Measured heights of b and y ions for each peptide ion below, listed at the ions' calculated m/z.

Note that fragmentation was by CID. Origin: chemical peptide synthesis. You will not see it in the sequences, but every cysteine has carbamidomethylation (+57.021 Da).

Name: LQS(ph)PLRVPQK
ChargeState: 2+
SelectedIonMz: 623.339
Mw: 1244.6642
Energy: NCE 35
m/z (Th),relative abundance,annotation
242.150,140,b2
275.171,60,y2
314.200,50,y5^2
370.742,30,y6^2
372.224,940,y3
409.148,190,b3
419.269,170,y7^2
471.293,1000,y4
502.768,340,y8^2
506.201,10,b4
550.287,140,b9^2
566.797,240,y9^2
627.394,20,y5
740.478,20,y6
775.386,890,b6
837.531,790,y7
874.455,960,b7
971.507,20,b8
1004.529,120,y8
1099.566,100,b9

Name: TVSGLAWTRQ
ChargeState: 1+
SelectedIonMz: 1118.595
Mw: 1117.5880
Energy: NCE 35
m/z (Th),relative abundance,annotation
404.225,40,y3
458.261,30,b5
529.298,60,b6
590.305,100,y4
661.342,60,y5
715.377,70,b7
774.426,100,y6
816.425,40,b8
831.447,190,y7
918.479,120,y8
972.526,1000,b9
1017.548,60,y9

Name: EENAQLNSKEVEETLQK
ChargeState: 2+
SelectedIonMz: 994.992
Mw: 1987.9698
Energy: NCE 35
m/z (Th),relative abundance,annotation
388.255,100,y3
444.173,67,b4
489.303,367,y4
572.231,100,b5
618.346,367,y5
685.315,133,b6
686.323,67,b12^2
709.380,33,y12^2
747.388,533,y6
750.844,33,b13^2
773.410,167,y13^2
799.358,100,b7
801.368,167,b14^2
808.928,333,y14^2
846.457,433,y7
857.910,200,b15^2
865.950,933,y15^2
886.390,67,b8
921.939,133,b16^2
930.471,367,y16^2
975.499,567,y8
1014.485,33,b9
1103.594,267,y9
1143.528,200,b10
1190.626,567,y10
1242.596,400,b11
1304.669,1000,y11
1371.639,300,b12
1417.753,700,y12
1500.681,233,b13
1545.812,133,y13
1601.729,100,b14
1714.813,200,b15
1842.872,33,b16

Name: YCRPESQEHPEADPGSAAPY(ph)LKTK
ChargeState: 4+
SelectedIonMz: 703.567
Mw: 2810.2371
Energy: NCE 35
m/z (Th),relative abundance,annotation
397.169,10,b6^2
415.215,440,y6^2
450.733,80,y7^2
486.252,20,y8^2
489.340,10,y4
529.768,10,y9^2
533.888,10,b13^3
566.239,30,b14^3
585.246,50,b15^3
594.249,40,b9^2
606.805,110,y11^2
614.257,130,b16^3
637.936,30,b17^3
661.615,20,b18^3
732.369,30,y5
800.328,300,b13^2
812.885,40,y15^2
829.422,1000,y6
830.055,420,y22^3
877.365,110,b15^2
900.459,70,y7
920.881,110,b16^2
921.388,240,b7
971.496,20,y8
991.919,200,b18^2
1050.431,10,b8
1187.490,10,b9
1599.649,10,b13

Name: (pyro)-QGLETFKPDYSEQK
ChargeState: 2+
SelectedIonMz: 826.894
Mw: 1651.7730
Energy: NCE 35
m/z (Th),relative abundance,annotation
275.171,40,y2
282.145,40,b3
404.214,10,y3
411.187,40,b4
491.246,60,y4
497.746,20,y8^2
512.235,120,b5
621.804,130,y10^2
654.309,400,y5
659.304,30,b6
686.325,30,y11^2
753.841,10,b13^2
769.336,50,y6
787.398,10,b7
866.389,1000,y7
884.451,20,b8
994.484,260,y8
999.478,310,b9
1141.552,130,y9
1162.542,20,b10
1242.600,50,y10
1249.573,10,b11
1378.616,100,b12
1506.675,40,b13

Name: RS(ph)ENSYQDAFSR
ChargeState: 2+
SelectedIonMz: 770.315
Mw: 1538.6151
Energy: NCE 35
m/z (Th),relative abundance,annotation
262.151,30,y2
324.107,70,b2
409.219,50,y3
480.257,1000,y4
487.222,20,y8^2
567.192,80,b4
595.283,90,y5
654.224,20,b5
683.259,20,b11^2
692.264,10,y11^2
723.342,130,y6
817.288,10,b6
886.405,90,y7
945.346,90,b7
973.437,100,y8
1060.373,340,b8
1087.480,100,y9
1131.410,50,b9
1216.523,110,y10
1278.479,50,b10
1365.511,30,b11
1383.521,20,y11

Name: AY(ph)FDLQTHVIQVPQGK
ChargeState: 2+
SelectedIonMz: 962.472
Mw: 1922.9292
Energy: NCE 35
m/z (Th),relative abundance,annotation
315.074,20,b2
332.193,10,y3
429.246,530,y4
462.142,20,b3
503.296,20,y9^2
528.314,140,y5
553.819,10,y10^2
577.169,70,b4
578.247,30,b9^2
634.789,20,b10^2
656.373,80,y6
674.391,70,y12^2
690.253,60,b5
698.818,20,b11^2
731.904,30,y13^2
748.353,20,b12^2
769.457,150,y7
796.879,40,b13^2
805.438,70,y14^2
818.312,40,b6
860.908,30,b14^2
868.525,100,y8
889.419,70,b15^2
919.360,80,b7
926.953,50,y15^2
1005.584,120,y9
1056.419,40,b8
1106.632,140,y10
1155.487,180,b9
1234.690,80,y11
1268.571,240,b10
1347.774,80,y12
1396.630,250,b11
1495.698,1000,b12
1720.809,50,b14
1777.831,10,b15